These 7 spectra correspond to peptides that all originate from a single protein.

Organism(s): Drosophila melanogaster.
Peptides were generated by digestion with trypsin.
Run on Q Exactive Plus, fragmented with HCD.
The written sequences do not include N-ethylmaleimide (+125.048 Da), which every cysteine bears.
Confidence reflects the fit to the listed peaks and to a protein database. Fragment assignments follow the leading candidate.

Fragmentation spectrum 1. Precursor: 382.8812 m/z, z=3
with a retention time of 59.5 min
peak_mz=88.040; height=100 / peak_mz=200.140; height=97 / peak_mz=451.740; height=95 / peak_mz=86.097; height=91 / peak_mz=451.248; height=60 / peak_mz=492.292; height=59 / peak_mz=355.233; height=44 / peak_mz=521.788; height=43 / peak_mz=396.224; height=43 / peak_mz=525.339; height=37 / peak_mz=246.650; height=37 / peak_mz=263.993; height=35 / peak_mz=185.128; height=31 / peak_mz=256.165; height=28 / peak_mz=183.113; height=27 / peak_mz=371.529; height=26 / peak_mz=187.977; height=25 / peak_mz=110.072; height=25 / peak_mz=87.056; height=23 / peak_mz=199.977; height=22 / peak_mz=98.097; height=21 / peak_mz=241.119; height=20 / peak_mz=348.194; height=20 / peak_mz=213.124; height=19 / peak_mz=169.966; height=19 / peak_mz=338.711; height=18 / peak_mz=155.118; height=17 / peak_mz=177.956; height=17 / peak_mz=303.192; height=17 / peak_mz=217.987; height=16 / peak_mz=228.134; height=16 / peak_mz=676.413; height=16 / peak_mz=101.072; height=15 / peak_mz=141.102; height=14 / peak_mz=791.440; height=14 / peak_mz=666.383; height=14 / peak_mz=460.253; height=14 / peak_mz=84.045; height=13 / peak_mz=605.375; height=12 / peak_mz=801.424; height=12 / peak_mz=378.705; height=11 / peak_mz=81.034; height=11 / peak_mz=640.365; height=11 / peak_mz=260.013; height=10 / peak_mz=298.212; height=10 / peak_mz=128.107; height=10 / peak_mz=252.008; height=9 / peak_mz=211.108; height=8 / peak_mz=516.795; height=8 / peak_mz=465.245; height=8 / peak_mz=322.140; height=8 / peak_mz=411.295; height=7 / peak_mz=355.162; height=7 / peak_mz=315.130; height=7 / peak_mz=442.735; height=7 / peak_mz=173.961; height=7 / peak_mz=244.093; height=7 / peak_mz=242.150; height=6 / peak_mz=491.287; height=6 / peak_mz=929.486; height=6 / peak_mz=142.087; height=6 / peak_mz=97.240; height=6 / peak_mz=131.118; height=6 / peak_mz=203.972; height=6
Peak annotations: y(1) +R(+10.01) (185.128) | y(2) +A (256.165) | y(3) +V (355.233) | y(4) +H (492.292) | y(4)(2+) (246.650) | y(5) +L (605.375) | y(5)(2+) (303.192) | y(6) +A (676.413) | y(6)(2+) (338.711) | y(7) +D (791.440) | y(7)(2+) (396.224) | y(8)(2+) +Q (460.253) | y(9)(2+) +L (516.795) | b(2) +NL (228.134) | y(8)-18(2+) (451.248) | y(8)-17(2+) (451.740) | b(2)-17 (211.108) | a(1) (87.056) | a(2) (200.140) | internal-LQ (242.150) | internal-QD (244.093) | internal-QDA (315.130) | imm(Q-17) (84.045) | imm(L/I) (86.097) | imm(D) (88.040) | imm(Q) (101.072) | imm(H) (110.072)
Candidate: NLQDALHVAR(+10.01) (near certain)

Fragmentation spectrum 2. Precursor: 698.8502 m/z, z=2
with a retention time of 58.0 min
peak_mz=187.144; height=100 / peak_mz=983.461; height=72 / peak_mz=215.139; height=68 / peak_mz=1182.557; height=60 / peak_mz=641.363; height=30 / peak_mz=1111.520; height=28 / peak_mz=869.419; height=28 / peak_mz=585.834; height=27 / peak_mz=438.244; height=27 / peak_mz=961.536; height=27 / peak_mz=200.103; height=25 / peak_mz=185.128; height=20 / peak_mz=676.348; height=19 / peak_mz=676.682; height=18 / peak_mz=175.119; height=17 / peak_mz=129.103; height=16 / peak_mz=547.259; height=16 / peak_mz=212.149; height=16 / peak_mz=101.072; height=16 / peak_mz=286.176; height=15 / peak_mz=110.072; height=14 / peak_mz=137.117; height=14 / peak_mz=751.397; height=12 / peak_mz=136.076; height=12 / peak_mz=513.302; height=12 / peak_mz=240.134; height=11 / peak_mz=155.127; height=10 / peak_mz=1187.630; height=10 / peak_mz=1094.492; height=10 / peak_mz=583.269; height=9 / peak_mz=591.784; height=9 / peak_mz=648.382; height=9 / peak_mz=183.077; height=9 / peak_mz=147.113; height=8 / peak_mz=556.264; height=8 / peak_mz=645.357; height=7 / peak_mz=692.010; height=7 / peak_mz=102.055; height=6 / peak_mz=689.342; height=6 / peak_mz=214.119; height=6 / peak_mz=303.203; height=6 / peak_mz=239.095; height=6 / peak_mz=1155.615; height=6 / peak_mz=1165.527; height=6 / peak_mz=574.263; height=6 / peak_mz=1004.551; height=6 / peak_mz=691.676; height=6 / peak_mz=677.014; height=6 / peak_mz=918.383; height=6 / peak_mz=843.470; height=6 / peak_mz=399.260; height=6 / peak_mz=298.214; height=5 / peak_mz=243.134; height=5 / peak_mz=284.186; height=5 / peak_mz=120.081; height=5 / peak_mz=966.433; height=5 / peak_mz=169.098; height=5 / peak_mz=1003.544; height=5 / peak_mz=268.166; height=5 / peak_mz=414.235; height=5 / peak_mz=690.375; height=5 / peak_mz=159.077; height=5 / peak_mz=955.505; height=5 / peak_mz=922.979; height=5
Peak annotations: y(1) +R(+10.01) (185.128) | y(2) +I (298.214) | y(3) +T (399.260) | y(4) +N (513.302) | y(6) +GA (641.363) | y(7) +C (869.419) | y(8) +N (983.461) | y(9) +Q (1111.520) | y(9)(2+) (556.264) | y(10) +A (1182.557) | y(10)(2+) (591.784) | b(2) +TL (215.139) | b(3) +A (286.176) | b(4) +Q (414.235) | y(8)-17 (966.433) | y(9)-17 (1094.492) | y(9)-18(2+) (547.259) | y(10)-17 (1165.527) | y(10)-17(2+) (583.269) | b(3)-18 (268.166) | a(2) (187.144) | internal-AQ (200.103) | imm(Q) (101.072)
Candidate: TLAQNCGANTIR(+10.01) (near certain)

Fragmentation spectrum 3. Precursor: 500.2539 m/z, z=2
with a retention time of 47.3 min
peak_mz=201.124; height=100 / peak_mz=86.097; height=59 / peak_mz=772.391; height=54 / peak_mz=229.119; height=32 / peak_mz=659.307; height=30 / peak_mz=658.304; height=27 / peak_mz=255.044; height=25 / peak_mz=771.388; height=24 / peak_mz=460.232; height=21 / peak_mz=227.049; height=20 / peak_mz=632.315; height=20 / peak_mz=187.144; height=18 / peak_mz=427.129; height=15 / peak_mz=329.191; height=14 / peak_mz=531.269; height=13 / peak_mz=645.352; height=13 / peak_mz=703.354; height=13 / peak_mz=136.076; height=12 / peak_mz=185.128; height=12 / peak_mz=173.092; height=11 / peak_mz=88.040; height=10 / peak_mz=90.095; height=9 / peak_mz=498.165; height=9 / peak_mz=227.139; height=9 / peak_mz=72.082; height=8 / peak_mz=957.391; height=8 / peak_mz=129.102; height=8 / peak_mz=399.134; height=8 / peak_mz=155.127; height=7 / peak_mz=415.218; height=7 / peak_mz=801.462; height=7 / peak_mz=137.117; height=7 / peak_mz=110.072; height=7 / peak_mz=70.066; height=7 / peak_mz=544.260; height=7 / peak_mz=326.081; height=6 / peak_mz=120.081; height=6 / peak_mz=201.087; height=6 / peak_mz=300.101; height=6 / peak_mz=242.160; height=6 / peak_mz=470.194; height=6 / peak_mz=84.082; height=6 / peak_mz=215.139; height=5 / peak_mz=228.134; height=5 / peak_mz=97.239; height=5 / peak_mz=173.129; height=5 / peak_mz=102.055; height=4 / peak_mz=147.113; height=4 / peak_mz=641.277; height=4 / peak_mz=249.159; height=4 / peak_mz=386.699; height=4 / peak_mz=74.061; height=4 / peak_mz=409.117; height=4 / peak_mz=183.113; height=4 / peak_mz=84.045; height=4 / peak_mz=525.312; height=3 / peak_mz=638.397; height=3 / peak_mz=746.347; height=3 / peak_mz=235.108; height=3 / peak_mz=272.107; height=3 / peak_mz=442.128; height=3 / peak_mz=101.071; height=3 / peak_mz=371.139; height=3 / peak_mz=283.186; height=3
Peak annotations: y(1) +R(+10.01) (185.128) | y(3) +TE (415.218) | y(4) +E (544.260) | y(5) +N (658.304) | y(6) +L (771.388) | b(2) +DI (229.119) | y(5)-17 (641.277) | a(1) (88.040) | a(2) (201.124) | imm(T) (74.061) | imm(E-18) (84.045) | imm(L/I) (86.097) | imm(E) (102.055)
Candidate: DILNETER(+10.01) (near certain)

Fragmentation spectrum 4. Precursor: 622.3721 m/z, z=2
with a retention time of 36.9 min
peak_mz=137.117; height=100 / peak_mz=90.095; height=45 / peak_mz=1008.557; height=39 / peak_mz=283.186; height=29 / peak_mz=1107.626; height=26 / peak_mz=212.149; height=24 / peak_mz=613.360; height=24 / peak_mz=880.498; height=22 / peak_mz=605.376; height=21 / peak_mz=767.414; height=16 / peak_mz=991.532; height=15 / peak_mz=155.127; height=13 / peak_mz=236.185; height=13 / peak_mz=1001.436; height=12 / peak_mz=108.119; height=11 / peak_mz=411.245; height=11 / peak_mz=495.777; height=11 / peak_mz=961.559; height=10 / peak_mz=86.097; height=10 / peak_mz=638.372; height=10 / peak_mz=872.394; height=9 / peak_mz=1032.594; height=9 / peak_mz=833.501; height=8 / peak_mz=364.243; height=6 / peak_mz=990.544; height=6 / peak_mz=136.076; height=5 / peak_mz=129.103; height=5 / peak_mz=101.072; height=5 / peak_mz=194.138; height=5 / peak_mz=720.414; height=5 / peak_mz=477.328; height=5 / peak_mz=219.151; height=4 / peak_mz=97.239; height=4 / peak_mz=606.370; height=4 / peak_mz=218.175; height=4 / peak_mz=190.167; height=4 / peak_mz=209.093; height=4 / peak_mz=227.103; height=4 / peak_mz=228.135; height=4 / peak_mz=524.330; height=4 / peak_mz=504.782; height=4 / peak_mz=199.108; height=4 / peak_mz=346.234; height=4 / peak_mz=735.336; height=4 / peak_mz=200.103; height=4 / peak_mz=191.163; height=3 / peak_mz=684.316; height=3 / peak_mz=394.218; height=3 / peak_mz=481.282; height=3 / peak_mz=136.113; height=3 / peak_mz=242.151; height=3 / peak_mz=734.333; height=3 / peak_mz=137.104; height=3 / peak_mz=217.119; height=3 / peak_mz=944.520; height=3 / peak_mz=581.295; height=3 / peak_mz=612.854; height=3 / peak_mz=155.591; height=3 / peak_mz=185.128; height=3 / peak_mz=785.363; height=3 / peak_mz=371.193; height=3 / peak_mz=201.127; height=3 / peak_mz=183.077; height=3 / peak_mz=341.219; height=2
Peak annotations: y(1) +K(+8.01) (155.127) | y(2) +G (212.149) | y(3) +A (283.186) | y(4) +Q (411.245) | y(5) +I (524.330) | y(6) +N (638.372) | y(7) +E (767.414) | y(8) +L (880.498) | y(9) +Q (1008.557) | y(9)(2+) (504.782) | y(10) +V (1107.626) | b(2) +K(+8.01)V (236.185) | b(3) +Q (364.243) | b(4) +L (477.328) | b(5) +E (606.370) | b(6) +N (720.414) | b(7) +I (833.501) | b(8) +Q (961.559) | b(8)(2+) (481.282) | b(9) +A (1032.594) | y(1)-18 (137.117) | y(2)-18 (194.138) | y(4)-17 (394.218) | y(9)-18 (990.544) | y(9)-17 (991.532) | y(9)-18(2+) (495.777) | b(2)-18 (218.175) | b(3)-18 (346.234) | prec-18(2+) (613.360) | internal-QA (200.103) | internal-VQ (228.135) | internal-QL (242.151) | internal-VQL (341.219) | internal-QLE (371.193) | imm(L/I) (86.097) | imm(Q) (101.072)
Candidate: K(+8.01)VQLENIQAGK(+8.01) (near certain)

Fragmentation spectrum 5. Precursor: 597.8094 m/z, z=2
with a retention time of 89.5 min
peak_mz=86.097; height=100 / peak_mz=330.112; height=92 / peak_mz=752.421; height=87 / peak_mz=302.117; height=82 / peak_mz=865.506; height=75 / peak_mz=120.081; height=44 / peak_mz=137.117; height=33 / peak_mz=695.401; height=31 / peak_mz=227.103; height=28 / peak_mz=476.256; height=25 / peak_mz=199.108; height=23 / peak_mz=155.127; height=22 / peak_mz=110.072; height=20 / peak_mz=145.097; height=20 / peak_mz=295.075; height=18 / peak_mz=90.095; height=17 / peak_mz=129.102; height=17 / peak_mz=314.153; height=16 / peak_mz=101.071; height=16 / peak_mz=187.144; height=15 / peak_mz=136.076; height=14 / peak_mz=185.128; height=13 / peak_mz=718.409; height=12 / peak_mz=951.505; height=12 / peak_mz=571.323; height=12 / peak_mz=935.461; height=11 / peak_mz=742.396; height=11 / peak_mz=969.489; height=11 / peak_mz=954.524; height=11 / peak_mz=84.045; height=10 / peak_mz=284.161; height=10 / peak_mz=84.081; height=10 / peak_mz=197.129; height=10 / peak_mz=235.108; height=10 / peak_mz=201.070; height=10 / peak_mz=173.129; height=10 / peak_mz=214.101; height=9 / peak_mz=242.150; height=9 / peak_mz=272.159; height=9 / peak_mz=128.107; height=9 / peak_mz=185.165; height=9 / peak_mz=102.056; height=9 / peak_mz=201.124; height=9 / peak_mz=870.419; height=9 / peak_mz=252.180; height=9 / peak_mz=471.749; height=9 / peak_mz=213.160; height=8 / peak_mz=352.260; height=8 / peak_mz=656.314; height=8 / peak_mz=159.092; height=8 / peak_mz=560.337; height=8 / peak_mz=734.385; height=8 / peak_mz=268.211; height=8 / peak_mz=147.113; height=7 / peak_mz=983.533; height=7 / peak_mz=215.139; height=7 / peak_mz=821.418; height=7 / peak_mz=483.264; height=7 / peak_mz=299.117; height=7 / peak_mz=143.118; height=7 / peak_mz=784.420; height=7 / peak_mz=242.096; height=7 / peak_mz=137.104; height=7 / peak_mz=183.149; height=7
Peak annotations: y(1) +K(+8.01) (155.127) | y(2) +L (268.211) | y(6) (695.401) | y(7) +G (752.421) | y(8) +L (865.506) | b(2) +TC (330.112) | y(1)-18 (137.117) | a(2) (302.117) | imm(Q-17) (84.045) | imm(L/I) (86.097) | imm(Q) (101.071)
Candidate: TCLGPQAMLK(+8.01) (near certain)

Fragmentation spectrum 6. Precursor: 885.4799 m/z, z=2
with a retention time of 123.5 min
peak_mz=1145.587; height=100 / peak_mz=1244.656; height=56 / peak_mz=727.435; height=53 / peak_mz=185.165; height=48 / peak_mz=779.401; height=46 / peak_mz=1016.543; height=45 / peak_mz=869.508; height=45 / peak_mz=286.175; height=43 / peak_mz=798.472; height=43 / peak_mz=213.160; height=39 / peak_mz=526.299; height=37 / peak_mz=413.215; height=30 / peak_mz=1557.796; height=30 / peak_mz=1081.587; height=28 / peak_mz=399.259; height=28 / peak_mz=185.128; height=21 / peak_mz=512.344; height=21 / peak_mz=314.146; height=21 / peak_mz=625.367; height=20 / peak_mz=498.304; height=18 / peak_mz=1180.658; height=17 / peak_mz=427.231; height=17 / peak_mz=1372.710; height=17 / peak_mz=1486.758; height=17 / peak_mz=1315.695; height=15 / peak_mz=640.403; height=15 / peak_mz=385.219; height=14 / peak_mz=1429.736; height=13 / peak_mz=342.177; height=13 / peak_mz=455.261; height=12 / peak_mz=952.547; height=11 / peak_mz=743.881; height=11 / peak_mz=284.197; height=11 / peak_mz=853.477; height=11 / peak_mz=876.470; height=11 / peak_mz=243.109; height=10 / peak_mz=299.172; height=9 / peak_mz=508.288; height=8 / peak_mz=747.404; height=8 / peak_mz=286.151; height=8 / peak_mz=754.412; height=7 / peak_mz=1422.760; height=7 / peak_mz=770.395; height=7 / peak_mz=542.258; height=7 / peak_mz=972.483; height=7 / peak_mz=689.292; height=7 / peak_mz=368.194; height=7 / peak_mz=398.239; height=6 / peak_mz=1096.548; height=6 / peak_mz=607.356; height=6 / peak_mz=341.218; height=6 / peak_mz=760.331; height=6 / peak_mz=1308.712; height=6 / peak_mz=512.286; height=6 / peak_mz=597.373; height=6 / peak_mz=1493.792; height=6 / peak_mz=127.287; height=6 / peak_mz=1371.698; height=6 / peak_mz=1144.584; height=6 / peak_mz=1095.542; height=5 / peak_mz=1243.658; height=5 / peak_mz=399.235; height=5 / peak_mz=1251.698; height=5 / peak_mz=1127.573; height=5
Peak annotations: y(1) +R(+10.01) (185.128) | y(2) +T (286.175) | y(3) +L (399.259) | y(4) +L (512.344) | y(5) +Q (640.403) | y(6) +S (727.435) | y(7) +A (798.472) | y(8) +A (869.508) | y(9) +M(+15.99) (1016.543) | y(10) +E (1145.587) | y(11) +V (1244.656) | y(12) +A (1315.695) | y(13) +G (1372.710) | y(14) +G (1429.736) | y(15) +G (1486.758) | y(15)(2+) (743.881) | y(16) +A (1557.796) | y(16)(2+) (779.401) | b(2) +LV (213.160) | b(3) +A (284.197) | b(4) +G (341.218) | b(5) +G (398.239) | b(6) +G (455.261) | b(7) +A (526.299) | b(8) +V (625.367) | b(9) +E (754.412) | b(11) +M(+15.99)A (972.483) | b(15) (1371.698) | y(9)-64 (952.547) | y(10)-64 (1081.587) | y(10)-18 (1127.573) | y(11)-64 (1180.658) | y(12)-64 (1251.698) | y(13)-64 (1308.712) | y(15)-64 (1422.760) | y(16)-64 (1493.792) | y(16)-64(2+) (747.404) | y(16)-18(2+) (770.395) | b(7)-18 (508.288) | b(8)-18 (607.356) | a(2) (185.165) | a(7) (498.304) | a(8) (597.373) | prec-64(2+) (853.477) | prec-18(2+) (876.470) | internal-AGGG (243.109)
Candidate: LVAGGGAVEM(+15.99)AASQLLTR(+10.01) (near certain)

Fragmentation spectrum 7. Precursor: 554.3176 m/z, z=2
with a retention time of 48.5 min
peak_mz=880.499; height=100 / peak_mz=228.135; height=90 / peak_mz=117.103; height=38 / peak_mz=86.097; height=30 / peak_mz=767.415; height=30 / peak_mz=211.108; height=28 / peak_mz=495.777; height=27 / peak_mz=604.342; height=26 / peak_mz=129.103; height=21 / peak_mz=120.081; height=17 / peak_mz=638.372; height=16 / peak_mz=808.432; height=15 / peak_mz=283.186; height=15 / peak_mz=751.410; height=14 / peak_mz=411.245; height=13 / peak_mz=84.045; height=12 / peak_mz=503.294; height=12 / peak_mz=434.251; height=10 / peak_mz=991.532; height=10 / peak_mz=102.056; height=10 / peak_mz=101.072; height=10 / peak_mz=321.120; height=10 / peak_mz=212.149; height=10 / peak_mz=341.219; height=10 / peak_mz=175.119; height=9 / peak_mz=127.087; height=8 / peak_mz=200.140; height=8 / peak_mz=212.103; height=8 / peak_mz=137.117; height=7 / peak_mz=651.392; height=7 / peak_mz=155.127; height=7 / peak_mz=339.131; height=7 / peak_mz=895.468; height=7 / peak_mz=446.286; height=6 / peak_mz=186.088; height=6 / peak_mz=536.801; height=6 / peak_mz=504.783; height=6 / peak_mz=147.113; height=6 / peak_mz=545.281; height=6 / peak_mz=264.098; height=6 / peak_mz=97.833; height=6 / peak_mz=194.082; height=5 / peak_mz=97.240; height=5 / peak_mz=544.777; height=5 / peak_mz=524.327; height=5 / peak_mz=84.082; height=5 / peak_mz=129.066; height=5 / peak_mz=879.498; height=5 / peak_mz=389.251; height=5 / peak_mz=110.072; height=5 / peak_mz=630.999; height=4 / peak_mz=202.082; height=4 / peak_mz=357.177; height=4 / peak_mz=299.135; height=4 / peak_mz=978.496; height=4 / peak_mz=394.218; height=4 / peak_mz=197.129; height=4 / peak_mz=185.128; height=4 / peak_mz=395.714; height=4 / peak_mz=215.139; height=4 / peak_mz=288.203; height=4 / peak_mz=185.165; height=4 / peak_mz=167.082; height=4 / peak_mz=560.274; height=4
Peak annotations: y(1) +K(+8.01) (155.127) | y(2) +G (212.149) | y(3) +A (283.186) | y(4) +Q (411.245) | y(5) +I (524.327) | y(6) +N (638.372) | y(7) +E (767.415) | y(8) +L (880.499) | y(9)(2+) +Q (504.783) | b(2) +VQ (228.135) | b(3) +L (341.219) | y(1)-18 (137.117) | y(4)-17 (394.218) | y(9)-17 (991.532) | y(9)-18(2+) (495.777) | b(2)-17 (211.108) | a(2) (200.140) | internal-AG (129.066) | internal-LEN (357.177) | imm(E-18) (84.045) | imm(L/I) (86.097) | imm(Q) (101.072) | imm(E) (102.056)
Candidate: VQLENIQAGK(+8.01) (near certain)

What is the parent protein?
T-complex protein 1 subunit gamma (CCT3, P48605).

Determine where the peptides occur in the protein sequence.
KVQLENIQAGK (22-32), VQLENIQAGK (23-32), TCLGPQAMLK (40-49), DILNETER (384-391), NLQDALHVAR (392-401), LVAGGGAVEMAASQLLTR (409-426), TLAQNCGANTIR (446-457).

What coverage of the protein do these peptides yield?
13% of the protein: 69 of 544 residues.